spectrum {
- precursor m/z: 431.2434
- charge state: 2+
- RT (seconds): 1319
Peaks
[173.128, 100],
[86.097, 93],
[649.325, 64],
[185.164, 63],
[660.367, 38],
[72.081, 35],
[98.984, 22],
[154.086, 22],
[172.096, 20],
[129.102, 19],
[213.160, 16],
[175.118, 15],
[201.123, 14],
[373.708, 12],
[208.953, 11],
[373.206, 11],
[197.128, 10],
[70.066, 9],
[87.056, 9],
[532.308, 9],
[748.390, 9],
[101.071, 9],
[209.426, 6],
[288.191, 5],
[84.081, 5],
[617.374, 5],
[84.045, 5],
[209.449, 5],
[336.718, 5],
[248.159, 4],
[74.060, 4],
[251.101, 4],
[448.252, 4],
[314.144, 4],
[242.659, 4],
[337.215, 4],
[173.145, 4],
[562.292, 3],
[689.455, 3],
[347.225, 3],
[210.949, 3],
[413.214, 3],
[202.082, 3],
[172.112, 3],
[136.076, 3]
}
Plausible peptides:
  IVSNSSVR [0.99]
Modified residues: none
Elemental formula: C35H64N12O13
Calculated mass: 860.4716 Da
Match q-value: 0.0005
Taxon: Amycolatopsis mediterranei
Measured neutral mass: 860.472 Da
Ions assigned: 72.08 = imm(V), 86.10 = imm(L/I), 87.06 = imm(N), 175.12 = y1, 185.16 = a2, 202.08 = int SN, 213.16 = b2, 448.25 = y4, 562.29 = y5, 649.33 = y6, 748.39 = y7

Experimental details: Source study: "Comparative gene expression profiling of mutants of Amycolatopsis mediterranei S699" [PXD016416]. The sample was taken from Amycolatopsis mediterranei S699. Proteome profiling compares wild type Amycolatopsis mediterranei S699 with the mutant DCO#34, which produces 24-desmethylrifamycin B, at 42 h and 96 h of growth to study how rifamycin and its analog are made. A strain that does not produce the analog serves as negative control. Sample conditions: material: cells. The peptides come from proteins digested with trypsin. Mass spectrometer used: Q Exactive.